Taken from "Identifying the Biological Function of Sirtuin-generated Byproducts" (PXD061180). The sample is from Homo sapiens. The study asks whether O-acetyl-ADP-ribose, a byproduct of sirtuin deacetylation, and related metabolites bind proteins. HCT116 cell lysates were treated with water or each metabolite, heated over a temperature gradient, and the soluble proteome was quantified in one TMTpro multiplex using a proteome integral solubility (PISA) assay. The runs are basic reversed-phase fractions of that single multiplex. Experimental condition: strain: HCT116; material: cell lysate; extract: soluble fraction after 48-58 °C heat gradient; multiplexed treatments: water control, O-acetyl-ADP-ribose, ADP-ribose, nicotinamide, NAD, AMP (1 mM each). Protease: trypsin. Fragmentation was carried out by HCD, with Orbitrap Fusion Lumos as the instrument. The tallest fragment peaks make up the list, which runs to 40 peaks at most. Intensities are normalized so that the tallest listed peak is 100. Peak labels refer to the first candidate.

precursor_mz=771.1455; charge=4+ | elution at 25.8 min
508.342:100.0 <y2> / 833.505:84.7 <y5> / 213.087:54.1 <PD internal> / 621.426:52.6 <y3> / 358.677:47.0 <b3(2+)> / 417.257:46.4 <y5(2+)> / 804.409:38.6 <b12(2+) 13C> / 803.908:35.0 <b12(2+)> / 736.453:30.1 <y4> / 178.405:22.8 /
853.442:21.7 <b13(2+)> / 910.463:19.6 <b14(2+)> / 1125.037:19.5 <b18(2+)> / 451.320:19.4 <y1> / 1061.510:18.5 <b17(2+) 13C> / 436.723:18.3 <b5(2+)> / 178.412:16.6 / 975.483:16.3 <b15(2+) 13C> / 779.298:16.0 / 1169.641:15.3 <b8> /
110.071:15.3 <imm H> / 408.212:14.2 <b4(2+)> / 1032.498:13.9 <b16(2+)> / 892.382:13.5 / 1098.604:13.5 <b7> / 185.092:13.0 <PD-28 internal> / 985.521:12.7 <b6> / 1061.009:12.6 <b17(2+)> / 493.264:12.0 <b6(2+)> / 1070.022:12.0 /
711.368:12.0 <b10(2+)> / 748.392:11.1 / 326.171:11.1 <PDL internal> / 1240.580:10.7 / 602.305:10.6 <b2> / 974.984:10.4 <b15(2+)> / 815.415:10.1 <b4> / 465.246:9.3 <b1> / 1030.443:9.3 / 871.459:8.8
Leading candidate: [TMTpro]-C[Carbamidomethyl]HNVGLLAHDGQVNEDGQPDLGK[TMTpro] (99%)
Mods: a TMTpro tag on the N-terminus, carbamidomethylation on C1 and a TMTpro tag on K23 | Precursor mass error: -2.1 ppm | Share of listed intensity explained: 87% | Bonds covered: 20 of 22 | Protein's organism: Homo sapiens | Measured neutral mass: 3080.553 Da | Specificity: one end was not made by the enzyme